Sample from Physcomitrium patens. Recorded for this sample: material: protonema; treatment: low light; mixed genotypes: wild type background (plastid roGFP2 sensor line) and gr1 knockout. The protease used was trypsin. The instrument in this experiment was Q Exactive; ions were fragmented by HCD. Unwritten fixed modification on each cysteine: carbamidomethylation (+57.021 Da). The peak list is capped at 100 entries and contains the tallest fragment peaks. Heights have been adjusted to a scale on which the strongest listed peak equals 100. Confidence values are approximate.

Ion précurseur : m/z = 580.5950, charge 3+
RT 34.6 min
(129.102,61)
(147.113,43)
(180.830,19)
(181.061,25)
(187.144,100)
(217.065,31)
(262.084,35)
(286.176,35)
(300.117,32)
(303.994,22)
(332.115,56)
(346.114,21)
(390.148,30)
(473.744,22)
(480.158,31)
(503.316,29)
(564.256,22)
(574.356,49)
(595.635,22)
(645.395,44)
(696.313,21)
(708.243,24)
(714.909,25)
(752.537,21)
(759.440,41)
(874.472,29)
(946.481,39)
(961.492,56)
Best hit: M[+15.9949]NAM[+15.9949]NNASDNAADLKK
Confidence in the match: 0.99
Calculated monoisotopic mass: 1738.7614 Da | Share of listed intensity explained: 45% | Bond coverage: 10 of 15 | Residues the ladder does not order: M1-N2, A3-M4, D13-K15
Annotated peaks: 129.10: y_1-H2O+, 147.11: y_1+, 262.08: b_2+, 480.16: b_4+, 503.32: y_4+, 574.36: y_5+, 645.40: y_6+, 708.24: b_6+, 759.44: y_7+, 874.47: y_8+, 961.49: y_9+